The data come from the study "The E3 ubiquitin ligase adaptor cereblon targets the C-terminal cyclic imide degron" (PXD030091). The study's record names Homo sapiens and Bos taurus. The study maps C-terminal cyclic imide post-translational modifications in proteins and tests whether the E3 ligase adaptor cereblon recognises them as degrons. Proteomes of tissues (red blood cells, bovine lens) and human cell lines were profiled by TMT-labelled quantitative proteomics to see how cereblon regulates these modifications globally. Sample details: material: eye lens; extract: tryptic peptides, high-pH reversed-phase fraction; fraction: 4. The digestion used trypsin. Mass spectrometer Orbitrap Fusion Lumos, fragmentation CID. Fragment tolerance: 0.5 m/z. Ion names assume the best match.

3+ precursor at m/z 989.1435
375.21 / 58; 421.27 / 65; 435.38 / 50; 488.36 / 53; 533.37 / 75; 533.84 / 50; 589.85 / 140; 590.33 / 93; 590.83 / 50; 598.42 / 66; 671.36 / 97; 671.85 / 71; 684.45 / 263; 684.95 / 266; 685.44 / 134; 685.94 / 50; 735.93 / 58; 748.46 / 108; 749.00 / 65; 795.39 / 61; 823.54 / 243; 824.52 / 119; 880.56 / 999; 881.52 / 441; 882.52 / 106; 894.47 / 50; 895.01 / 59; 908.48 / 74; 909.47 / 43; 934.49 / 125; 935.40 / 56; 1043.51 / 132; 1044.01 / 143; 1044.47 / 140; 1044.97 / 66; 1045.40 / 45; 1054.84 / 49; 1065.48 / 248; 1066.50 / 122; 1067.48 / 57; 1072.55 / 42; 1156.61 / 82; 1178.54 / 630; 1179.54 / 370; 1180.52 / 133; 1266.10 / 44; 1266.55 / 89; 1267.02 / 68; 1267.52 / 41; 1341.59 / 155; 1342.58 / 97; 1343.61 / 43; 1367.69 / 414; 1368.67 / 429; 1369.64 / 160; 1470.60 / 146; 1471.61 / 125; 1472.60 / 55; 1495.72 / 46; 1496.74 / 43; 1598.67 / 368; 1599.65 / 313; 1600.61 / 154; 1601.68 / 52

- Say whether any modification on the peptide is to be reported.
  Yes. Modification entry: a TMT 6/10/11-plex tag on the N-terminus and carbamidomethylation on C5.

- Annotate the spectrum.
  435.38 [y(3) +FLR]; 598.42 [y(4) +Y]; 823.54 [y(6) +PQ]; 880.56 [y(7) +G]; 1156.61 [y(9) +YL]; 1367.69 [y(11) +PN]; 684.45 [y(11)^2]; 1495.72 [y(12) +Q]; 894.47 [y(14)^2 +YE]; 934.49 [b(6)]; 1065.48 [b(7) +M]; 1178.54 [b(8) +I]; 589.85 [b(8)^2]; 1341.59 [b(9) +Y]; 671.36 [b(9)^2]; 1470.60 [b(10) +E]; 1598.67 [b(11) +Q]; 1043.51 [b(15)^2]; 1266.55 [b(19)^2]; 748.46 [y(12)^2 or b(5)]; 824.52 [y(6) isotope]; 881.52 [y(7) isotope]; 935.40 [b(6) isotope]; 1066.50 [b(7) isotope]; 1179.54 [b(8) isotope]; 1342.58 [b(9) isotope]; 1368.67 [y(11) isotope]; 1471.61 [b(10) isotope]; 1496.74 [y(12) isotope]; 1599.65 [b(11) isotope]

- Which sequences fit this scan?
  [TMT6plex]-VDSGC[Carbamidomethyl]WMIYEQPNYLGPQYFLR
Probability correct: 99%

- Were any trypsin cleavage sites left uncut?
  Zero missed sites.

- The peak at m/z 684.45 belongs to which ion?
  Identity of m/z 684.45: y(11)^2 - the last 11 residues (PNYLGPQYFLR), charge 2+.

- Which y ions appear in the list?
  y3, y4, y6, y7, y9, y11, y12 and y14.